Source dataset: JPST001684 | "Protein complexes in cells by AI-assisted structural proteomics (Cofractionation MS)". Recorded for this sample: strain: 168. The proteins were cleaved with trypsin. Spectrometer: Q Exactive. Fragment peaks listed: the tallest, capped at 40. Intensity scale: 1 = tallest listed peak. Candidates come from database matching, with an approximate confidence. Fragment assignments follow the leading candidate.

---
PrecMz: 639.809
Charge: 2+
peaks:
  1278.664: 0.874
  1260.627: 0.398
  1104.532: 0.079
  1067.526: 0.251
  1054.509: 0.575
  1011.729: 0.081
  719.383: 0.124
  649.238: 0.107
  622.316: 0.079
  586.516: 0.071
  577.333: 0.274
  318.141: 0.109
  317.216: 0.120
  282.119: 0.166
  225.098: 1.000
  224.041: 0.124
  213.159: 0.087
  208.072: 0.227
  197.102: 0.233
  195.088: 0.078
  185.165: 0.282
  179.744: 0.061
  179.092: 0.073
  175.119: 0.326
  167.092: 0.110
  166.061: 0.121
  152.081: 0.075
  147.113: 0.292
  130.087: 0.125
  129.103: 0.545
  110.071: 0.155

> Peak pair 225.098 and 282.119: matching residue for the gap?
The match is glycine (G): gap 57.021, residue mass 57.021.

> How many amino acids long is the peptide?
Length: 11 residues.

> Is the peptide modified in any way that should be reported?
None to report.

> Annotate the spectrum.
b2 at 225.098; y9 at 1054.509; y1-H2O at 129.103; y1 at 147.113; y5 at 577.333; a2 at 197.102; b3 at 282.119; Imm-H at 110.071; y1-NH3 at 130.087; y3 at 317.216; internal-HG-CO at 167.092; internal-HG at 195.088

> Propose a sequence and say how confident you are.
SHGYEQPYGIK 99%

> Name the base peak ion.
That's b2 at m/z 225.098, in other words the first 2 residues (SH), charge 1+.